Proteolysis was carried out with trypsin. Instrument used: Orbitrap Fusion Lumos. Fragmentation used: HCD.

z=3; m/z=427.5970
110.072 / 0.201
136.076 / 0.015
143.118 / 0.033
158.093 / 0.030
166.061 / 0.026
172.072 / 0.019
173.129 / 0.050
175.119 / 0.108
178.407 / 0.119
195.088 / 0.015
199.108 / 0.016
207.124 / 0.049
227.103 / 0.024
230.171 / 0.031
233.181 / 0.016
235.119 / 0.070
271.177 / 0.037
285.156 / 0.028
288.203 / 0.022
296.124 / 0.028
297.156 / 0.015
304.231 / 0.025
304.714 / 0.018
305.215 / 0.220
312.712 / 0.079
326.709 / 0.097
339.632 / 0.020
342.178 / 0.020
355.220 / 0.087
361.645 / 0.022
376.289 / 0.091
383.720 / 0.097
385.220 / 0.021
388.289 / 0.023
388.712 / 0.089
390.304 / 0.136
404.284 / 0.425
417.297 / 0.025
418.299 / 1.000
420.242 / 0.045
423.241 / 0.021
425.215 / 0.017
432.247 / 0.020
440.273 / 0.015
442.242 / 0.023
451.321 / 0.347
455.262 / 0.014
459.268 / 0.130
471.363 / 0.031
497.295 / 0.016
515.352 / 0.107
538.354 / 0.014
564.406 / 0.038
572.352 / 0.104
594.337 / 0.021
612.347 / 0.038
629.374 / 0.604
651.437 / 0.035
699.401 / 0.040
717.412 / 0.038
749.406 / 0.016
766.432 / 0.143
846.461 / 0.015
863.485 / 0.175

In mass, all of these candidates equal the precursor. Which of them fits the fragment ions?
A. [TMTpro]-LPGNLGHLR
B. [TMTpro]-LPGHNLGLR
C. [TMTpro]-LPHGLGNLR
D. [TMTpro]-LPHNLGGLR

Select C ([TMTpro]-LPHGLGNLR). b and y ion matches: 9 for A, 11 for B, 15 for C and 12 for D.

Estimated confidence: 0.99
Assignments: 175.12 [y1], 288.20 [y2], 459.27 [y4], 572.35 [y5], 629.37 [y6], 766.43 [y7], 383.72 [y7++], 863.49 [y8], 432.25 [y8++], 418.30 [b1], 515.35 [b2], 326.71 [b3++], 355.22 [b4++], 440.27 [b6++], 497.30 [b7++], 158.09 [y1-NH3], 271.18 [y2-NH3], 385.22 [y3-NH3], 442.24 [y4-NH3], 612.35 [y6-NH3], 749.41 [y7-NH3], 846.46 [y8-NH3], 390.30 [a1], 172.07 [int. GN], 195.09 [int. HG], 207.12 [int. PH-CO], 235.12 [int. PH], 285.16 [int. LGN], 342.18 [int. GLGN], 110.07 [H immonium], 305.22 [cleaved tag]